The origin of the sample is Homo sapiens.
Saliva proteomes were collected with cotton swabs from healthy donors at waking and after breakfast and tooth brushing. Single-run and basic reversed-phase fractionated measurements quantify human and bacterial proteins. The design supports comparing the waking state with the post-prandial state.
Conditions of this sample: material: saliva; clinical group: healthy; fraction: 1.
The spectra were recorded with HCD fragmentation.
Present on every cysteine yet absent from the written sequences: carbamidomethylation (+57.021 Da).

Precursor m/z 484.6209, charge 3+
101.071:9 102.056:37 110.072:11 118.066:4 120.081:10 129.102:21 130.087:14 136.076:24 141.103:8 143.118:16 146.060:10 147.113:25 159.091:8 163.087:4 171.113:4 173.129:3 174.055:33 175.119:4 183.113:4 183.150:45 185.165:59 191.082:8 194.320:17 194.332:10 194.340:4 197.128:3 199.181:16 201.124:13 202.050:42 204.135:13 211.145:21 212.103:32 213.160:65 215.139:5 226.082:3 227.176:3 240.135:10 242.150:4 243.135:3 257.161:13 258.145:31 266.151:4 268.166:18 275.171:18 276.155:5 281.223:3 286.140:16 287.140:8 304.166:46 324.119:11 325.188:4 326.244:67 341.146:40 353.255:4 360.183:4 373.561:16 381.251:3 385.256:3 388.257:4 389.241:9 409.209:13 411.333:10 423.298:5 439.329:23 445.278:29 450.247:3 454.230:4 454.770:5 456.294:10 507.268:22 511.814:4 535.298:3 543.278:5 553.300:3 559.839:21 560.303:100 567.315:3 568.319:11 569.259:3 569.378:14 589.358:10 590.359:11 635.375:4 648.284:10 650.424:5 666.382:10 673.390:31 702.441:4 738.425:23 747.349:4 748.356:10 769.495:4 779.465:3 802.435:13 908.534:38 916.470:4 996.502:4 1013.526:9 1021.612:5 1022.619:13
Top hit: IVLLPNEIDGLQK (99%)
PTMs: none | Molecular formula: C66H114N16O20 | Precursor error: +0.9 ppm | Residues the ladder does not order: I1-V2
Ions assigned:
101.071	imm. Q
102.056	imm. E
129.102	y1-H2O+
130.087	y1-NH3+
147.113	y1+
185.165	a2+
213.160	b2+
257.161	y2-H2O+
258.145	y2-NH3+
275.171	y2+
286.140	internal IDG
325.188	internal LPN
326.244	b3+
341.146	internal PNE
388.257	y3+
411.333	a4+
423.298	internal VLLP
439.329	b4+
445.278	y4+
454.230	internal LPNE
507.268	y9++
543.278	y5-NH3+
560.303	y5+
569.259	internal PNEID
650.424	b6+
673.390	y6+
779.465	b7+
802.435	y7+
916.470	y8+
996.502	y9-NH3+
1013.526	y9+